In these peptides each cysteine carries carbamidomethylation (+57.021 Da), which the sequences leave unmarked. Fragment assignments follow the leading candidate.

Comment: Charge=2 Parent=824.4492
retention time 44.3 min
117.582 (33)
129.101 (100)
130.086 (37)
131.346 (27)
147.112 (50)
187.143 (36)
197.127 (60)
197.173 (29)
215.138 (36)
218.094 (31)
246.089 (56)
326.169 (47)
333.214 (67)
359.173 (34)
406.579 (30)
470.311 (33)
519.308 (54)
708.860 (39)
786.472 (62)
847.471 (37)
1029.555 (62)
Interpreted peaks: 129.101 -> y1-H2O | 130.086 -> y1-NH3 | 147.112 -> y1 | 187.143 -> a2 | 197.127 -> b2-H2O | 215.138 -> b2 | 326.169 -> b3-H2O | 333.214 -> y3 | 519.308 -> y5 | 708.860 -> y13-NH3++ | 786.472 -> y8 | 1029.555 -> y10
Rank 1: LTEFKENPAVSVSVK (good)
Share of listed intensity explained: 68% | Cleavages seen: 6 of 14 | Protein match: Uncharacterized protein (NITMOv2_3415, A0A0K2GGR2) | Neutral mass: 1646.884 Da | Residues whose order the peaks leave open: L1-T2, E3-K5, E6-N7, P8-V10, S11-V12, S13-V14

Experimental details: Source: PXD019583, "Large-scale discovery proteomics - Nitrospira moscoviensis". Organism of origin: Nitrospira moscoviensis. Conditions of this sample: run type: fraction series; strain: M-1; genome: NZ_CP011801.1; material: cells; medium: NOB mineral salts medium with nitrite; setting: membrane bioreactor, steady state; extract: soluble protein fraction, high pH reversed-phase fractionated; fraction: high pH fraction 8. The digesting enzyme was trypsin. Instrument for these spectra: Q Exactive.